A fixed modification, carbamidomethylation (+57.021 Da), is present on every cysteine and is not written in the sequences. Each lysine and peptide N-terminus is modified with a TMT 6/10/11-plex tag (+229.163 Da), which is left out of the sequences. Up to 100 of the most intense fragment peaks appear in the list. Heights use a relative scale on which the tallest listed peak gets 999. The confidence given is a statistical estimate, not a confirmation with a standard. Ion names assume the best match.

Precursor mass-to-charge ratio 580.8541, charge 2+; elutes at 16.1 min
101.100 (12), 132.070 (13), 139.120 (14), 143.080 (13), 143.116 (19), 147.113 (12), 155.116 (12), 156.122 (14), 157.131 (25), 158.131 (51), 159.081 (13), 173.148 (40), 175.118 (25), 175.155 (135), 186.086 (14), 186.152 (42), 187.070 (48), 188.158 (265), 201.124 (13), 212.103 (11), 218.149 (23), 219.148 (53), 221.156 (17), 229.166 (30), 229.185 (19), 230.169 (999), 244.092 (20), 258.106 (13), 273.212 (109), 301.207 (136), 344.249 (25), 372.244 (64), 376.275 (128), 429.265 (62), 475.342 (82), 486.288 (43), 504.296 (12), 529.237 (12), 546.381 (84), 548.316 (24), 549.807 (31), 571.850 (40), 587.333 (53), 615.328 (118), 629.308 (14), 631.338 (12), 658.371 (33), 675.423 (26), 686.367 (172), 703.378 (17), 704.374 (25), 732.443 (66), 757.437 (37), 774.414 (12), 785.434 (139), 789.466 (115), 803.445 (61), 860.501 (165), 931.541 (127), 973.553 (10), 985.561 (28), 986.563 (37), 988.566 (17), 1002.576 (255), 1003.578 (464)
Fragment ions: 186.09 -> internal-AGG, 230.17 -> whole tag, 244.09 -> internal-GGE, 258.11 -> internal-GEA, 273.21 -> a1, 301.21 -> b1, 344.25 -> a2, 372.24 -> b2, 376.28 -> y1, 429.27 -> b3, 475.34 -> y2, 486.29 -> b4, 546.38 -> y3, 571.85 -> parent-H2O++, 587.33 -> a5, 615.33 -> b5, 658.37 -> a6, 675.42 -> y4, 686.37 -> b6, 732.44 -> y5, 757.44 -> a7, 785.43 -> b7, 789.47 -> y6, 860.50 -> y7
Putative IDs:
  AAGGEAVK, very high
Mass error: -2.6 ppm
Matched intensity: 57%
Bonds covered: 7 of 7
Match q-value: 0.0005
From protein: Ribosomal_L18e/L15P domain-containing protein (HaLaN_16564, A0A699ZAB2)
Measured neutral mass: 1159.694 Da
Order not fixed by the main ion series: none

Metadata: Experimental condition: organism: Haematococcus pluvialis; material: extracellular vesicles from culture medium; treatment: high light (350 µmol/m2/s) and sodium acetate (45 mM) stress; extract: exosome protein extraction kit, tryptic peptides; method: TMT labelling, HPLC fractionation, LC-MS/MS. Proteins were digested with trypsin.